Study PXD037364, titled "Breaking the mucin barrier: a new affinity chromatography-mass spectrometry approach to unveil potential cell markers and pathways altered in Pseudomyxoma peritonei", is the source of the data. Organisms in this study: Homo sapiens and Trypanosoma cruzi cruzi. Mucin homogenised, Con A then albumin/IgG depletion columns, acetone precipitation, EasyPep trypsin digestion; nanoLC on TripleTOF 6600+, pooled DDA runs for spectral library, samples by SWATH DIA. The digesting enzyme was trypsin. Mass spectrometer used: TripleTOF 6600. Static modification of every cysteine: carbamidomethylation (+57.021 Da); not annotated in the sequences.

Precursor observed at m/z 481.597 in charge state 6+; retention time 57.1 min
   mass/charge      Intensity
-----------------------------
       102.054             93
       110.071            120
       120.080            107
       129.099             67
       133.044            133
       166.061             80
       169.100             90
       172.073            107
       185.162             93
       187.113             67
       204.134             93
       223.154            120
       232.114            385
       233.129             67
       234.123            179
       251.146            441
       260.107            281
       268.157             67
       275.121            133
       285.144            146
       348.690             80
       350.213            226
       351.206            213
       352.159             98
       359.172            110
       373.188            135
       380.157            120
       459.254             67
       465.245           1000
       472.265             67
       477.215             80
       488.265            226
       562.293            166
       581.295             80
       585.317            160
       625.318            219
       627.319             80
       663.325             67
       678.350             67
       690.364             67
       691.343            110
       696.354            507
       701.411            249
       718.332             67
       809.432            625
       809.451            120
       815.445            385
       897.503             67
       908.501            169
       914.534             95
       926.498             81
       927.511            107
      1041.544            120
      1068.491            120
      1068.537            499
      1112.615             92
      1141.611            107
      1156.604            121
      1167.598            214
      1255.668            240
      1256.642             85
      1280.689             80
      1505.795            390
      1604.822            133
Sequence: LHVDPENFRLLGNVLVCVLAHHFGK - 0.99
Chemical formula: C132H206N38O33S; Theoretical neutral mass: 2883.5330 Da; Organism: Homo sapiens; Order not shown by the fragments: L1-H2, N7-N13, G24-K25
Labelled peaks: 465.245 (b4), 696.354 (y6), 1068.537 (y9), 251.146 (b2), 1505.795 (b13), 260.107 (internal VC), 350.213 (b3), 488.265 (y4), 625.318 (y5), 1167.598 (y10), 351.206 (y3), 908.501 (y8), 562.293 (b5), 373.188 (internal LVC), 133.044 (immonium C(cam)), 110.071 (immonium H), 223.154 (a2), 809.451 (y7), 691.343 (b6), 359.172 (internal VCV), 120.080 (immonium F), 352.159 (internal HVD), 102.054 (immonium E), 204.134 (y2), 1280.689 (y11), 233.129 (b4^2)